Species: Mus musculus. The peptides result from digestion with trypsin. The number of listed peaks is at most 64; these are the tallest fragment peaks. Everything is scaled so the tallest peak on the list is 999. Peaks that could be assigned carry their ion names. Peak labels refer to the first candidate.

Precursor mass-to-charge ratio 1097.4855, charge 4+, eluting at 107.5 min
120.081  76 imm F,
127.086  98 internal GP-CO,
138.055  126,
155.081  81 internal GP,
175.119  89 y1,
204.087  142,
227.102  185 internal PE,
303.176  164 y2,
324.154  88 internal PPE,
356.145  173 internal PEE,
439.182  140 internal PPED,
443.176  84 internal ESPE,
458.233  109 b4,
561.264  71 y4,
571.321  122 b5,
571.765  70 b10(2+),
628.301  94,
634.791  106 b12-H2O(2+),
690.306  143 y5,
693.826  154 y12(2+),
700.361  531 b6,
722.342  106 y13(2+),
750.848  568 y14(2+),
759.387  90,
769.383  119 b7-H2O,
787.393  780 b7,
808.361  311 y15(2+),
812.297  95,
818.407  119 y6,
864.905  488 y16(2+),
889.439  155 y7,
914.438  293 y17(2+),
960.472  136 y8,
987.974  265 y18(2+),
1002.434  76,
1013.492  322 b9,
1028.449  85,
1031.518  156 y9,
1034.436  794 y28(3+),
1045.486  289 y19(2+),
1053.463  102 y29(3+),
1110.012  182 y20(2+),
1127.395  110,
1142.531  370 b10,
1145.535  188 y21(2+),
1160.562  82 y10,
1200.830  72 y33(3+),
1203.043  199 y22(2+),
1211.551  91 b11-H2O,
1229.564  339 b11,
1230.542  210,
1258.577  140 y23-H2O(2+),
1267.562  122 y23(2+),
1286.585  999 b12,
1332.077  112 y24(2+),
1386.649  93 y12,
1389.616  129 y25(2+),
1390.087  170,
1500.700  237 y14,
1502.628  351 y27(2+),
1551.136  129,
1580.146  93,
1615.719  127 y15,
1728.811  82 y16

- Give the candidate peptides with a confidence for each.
  ARTELESPEESGPPEDEEDAEDFVIDGGPEEAAAKEEEQR
Est. probability: 0.99
Lower-ranked matches: none close

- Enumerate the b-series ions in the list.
  b4, b5, b6, b7, b9, b10, b11 and b12.